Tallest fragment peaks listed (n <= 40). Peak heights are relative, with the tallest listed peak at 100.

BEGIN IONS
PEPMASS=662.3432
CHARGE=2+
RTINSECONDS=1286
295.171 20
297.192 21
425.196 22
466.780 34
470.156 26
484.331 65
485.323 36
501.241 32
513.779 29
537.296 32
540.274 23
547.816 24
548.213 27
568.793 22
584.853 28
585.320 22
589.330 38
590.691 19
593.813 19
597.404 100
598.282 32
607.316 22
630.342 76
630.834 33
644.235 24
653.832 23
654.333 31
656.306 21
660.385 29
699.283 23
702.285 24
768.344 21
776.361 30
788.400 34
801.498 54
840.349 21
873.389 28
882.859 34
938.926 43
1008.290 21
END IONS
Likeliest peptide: M(+15.99)LDM(+15.99)GFLPIVR
Estimated confidence: 90%
Molecular formula: C59H98N14O16S2 | Monoisotopic mass: 1322.6727 Da | Precursor mass error: -0.6 ppm | Matched intensity: 32% | Backbone bonds with an ion: 3 of 10 | Protein match: DEAD/DEAH box helicase domain protein (Amuc_2025, B2UP64) | Location: 154-164 | Order not fixed by the main ion series: M1-M4, G5-F6, P8-R11
Ions assigned:
* 597.404 = y5
* 630.342 = precursor-CH4SO++
* 484.331 = y4
* 801.498 = y7
* 654.333 = precursor-NH3++ isotope
* 776.361 = b7-CH4SO
* 653.832 = precursor-NH3++
* 840.349 = b7

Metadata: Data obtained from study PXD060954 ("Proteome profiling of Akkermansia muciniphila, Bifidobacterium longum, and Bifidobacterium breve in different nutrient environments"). The sample material stems from Akkermansia muciniphila ATCC BAA-835. The proteins had been digested by trypsin. Spectra were acquired on timsTOF Pro.